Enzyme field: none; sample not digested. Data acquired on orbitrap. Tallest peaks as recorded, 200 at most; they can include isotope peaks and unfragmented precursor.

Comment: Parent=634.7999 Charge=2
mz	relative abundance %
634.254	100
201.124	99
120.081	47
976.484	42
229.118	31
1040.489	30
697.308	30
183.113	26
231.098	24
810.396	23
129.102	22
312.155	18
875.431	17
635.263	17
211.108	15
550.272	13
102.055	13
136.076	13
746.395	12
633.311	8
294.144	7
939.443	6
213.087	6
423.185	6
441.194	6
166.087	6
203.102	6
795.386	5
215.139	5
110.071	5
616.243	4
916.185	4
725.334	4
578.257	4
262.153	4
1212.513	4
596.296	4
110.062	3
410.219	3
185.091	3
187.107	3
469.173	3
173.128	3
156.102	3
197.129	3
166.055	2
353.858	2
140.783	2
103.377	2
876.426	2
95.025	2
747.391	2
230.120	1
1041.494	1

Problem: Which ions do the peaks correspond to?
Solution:
  166.087 y1 +F
  550.272 y4 +RNN
  697.308 y5 +M[Oxidation]
  810.396 y6 +I
  939.443 y7 +E
  1040.489 y8 +T
  229.118 b2 +EV
  875.431 b7
  633.311 y5-CH4SO
  746.395 y6-CH4SO
  976.484 y8-CH4SO
  211.108 b2-H2O
  312.155 b3-H2O
  441.194 b4-H2O
  102.055 a1
  201.124 a2
  203.102 int TE-CO
  213.087 int TE-H2O
  231.098 int TE
  120.081 immonium F
  230.120 b2 M+1
  1041.494 y8 M+1

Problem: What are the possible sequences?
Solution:
1) EVTEIM[Oxidation]RNNF (0.99)

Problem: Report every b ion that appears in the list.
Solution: b2 and b7.